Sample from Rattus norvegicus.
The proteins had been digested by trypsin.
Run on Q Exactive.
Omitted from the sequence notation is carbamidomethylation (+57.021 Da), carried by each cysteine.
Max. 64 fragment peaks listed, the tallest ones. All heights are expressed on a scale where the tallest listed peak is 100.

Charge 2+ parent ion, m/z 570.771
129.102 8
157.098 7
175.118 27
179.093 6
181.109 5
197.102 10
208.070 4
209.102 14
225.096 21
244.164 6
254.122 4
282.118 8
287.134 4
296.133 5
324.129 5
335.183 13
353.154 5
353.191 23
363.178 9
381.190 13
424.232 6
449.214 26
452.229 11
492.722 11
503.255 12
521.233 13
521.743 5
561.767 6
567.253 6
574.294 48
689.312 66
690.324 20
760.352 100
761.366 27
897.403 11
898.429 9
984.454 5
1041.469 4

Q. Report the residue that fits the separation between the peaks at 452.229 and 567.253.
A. Spacing 115.024 -> aspartate (D), residue mass 115.027.

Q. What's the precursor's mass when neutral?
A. It is 1139.527 Da, since (m/z − 1.00728) × 2 gives that value.

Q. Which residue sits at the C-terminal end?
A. Arginine, R.

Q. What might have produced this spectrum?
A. VGSHADAAQER
Confidence: 99%
Alternatives: -

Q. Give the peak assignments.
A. 175.118 -> y1 | 503.255 -> y4 | 574.294 -> y5 | 689.312 -> y6 | 760.352 -> y7 | 897.403 -> y8 | 449.214 -> y8^2 | 984.454 -> y9 | 492.722 -> y9^2 | 1041.469 -> y10 | 521.233 -> y10^2 | 157.098 -> b2 | 381.190 -> b4 | 452.229 -> b5 | 567.253 -> b6 | 287.134 -> y2-NH3 | 363.178 -> b4-H2O | 129.102 -> a2 | 353.191 -> a4 | 424.232 -> a5 | 561.767 -> p-H2O^2 | 181.109 -> internal HA-CO | 197.102 -> internal SH-CO | 209.102 -> internal HA | 225.096 -> internal SH | 282.118 -> internal GSH | 296.133 -> internal SHA | 324.129 -> internal HAD | 353.154 -> internal GSHA

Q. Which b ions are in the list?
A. b2, b4, b5 and b6.

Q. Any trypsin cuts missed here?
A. No site was missed.

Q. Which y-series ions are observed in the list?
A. y1, y4, y5, y6, y7, y8, y9 and y10.

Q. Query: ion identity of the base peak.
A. The peak at m/z 760.352 belongs to y7, i.e. the last 7 residues (ADAAQER), charge 1+.